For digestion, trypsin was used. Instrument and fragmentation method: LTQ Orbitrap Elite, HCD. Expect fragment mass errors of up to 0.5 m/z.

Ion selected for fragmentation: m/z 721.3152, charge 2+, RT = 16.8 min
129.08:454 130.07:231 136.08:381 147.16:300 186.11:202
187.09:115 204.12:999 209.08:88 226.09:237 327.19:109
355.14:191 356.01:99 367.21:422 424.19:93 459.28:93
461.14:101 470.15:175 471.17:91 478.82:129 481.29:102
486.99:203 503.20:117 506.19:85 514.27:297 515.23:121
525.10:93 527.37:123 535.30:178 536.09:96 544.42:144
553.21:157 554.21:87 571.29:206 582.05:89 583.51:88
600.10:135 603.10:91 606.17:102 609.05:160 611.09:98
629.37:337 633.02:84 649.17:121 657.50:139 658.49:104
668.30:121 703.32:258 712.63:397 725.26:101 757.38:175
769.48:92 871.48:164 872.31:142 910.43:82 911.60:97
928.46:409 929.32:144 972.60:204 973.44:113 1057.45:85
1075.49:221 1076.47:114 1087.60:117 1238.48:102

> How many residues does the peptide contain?
It contains 12 residues.

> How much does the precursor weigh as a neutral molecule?
Evaluating 2 × (m/z − 1.00728) gives 1440.616 Da.

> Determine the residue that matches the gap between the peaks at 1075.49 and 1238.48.
Peak-to-peak difference 162.99; matches tyrosine (Y), residue mass 163.06.

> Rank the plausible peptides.
[-17.0265]-QNEDTNKDFYGK, 99%

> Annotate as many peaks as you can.
129.08  y1-H2O
136.08  Y immonium
147.16  y1
186.11  y2-H2O
204.12  y2
209.08  b2-NH3
226.09  b2
327.19  a3
355.14  b3
367.21  y3
470.15  b4
486.99  y8^2
514.27  y4
515.23  y4 iso1
544.42  y9^2
553.21  b5-H2O
571.29  b5
609.05  y10^2
629.37  y5
668.30  b6-NH3
712.63  p-H2O^2
757.38  y6
871.48  y7
910.43  b8-H2O
928.46  b8
929.32  b8 iso1
972.60  y8
973.44  y8 iso1
1057.45  b9-H2O
1075.49  b9
1076.47  b9 iso1
1087.60  y9
1238.48  b10